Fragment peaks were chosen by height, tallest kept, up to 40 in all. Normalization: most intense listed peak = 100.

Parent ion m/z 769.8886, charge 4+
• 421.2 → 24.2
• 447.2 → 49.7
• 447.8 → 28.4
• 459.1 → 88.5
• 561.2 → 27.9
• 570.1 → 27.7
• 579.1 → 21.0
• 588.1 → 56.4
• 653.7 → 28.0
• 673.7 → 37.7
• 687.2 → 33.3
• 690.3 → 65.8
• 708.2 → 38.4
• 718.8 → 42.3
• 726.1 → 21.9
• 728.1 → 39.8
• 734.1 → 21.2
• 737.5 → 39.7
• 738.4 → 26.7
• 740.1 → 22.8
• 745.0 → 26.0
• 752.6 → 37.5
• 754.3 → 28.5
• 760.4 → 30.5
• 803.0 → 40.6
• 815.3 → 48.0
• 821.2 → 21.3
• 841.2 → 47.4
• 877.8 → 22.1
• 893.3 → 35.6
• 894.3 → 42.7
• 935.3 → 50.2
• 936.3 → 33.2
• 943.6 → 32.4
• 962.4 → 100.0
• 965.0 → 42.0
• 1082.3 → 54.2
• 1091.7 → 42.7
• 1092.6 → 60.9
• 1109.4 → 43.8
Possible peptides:
1) ALSDHHVYLEGTLLKPNM[Oxidation]VTPGHACTQK (55%)
2) ALSDHHVYLEGTLLKP[Oxidation]NMVTPGHACTQK (10%)
3) ALSDHHVYLEGTLLKPNMVTP[Oxidation]GHACTQK (5%)
Positional isomers that this scan does not fully resolve.
Measured neutral mass: 3075.525 Da
Fragment ions for the first candidate:
ion	m/z
y8	841.2
b13^2+ or y20^3+	718.8
y26^3+	965.0
y6	687.2
b7	760.4
y8^2+	421.2
y16^2+	877.8
y15^2+	821.2

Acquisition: The protein sample was treated with trypsin for digestion. MS/MS fragmentation: CID. Fragment m/z values are accurate only to about 0.5.